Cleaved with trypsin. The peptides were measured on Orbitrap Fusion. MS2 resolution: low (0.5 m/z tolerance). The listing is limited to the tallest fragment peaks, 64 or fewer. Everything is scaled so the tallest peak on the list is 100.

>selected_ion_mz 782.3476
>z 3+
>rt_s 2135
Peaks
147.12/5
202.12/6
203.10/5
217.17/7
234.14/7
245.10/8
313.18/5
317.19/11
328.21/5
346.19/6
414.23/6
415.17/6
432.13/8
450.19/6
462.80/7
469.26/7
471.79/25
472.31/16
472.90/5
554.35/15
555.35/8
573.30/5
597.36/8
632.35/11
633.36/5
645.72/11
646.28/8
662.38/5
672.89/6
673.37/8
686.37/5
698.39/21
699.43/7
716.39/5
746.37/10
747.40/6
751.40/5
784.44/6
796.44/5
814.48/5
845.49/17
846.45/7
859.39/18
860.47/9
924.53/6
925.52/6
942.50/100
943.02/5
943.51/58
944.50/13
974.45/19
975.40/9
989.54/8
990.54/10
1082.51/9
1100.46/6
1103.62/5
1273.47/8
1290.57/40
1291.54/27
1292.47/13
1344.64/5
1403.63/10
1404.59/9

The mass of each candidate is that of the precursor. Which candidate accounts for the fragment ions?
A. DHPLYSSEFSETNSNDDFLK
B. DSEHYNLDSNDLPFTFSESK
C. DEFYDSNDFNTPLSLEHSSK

Best fit: B

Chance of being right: 99%
Marked peaks:
- 942.50: y8
- 1290.57: b11
- 1291.54: b11 M+1
- 471.79: y8++
- 698.39: y6
- 974.45: b8
- 859.39: b7
- 845.49: y7
- 632.35: b5
- 645.72: b11++
- 746.37: b6
- 1403.63: b12
- 1404.59: b12 M+1
- 975.40: b8 M+1
- 860.47: b7 M+1
- 1273.47: b11-NH3
- 597.36: y5
- 234.14: y2
- 699.43: y6 M+1
- 846.45: y7 M+1
- 469.26: b4
- 217.17: y2-NH3
- 925.52: y8-NH3
- 450.19: y4
- 924.53: y8-H2O
- 747.40: b6 M+1
- 346.19: y3-NH3
- 147.12: y1
- 633.36: b5 M+1
- 686.37: y12++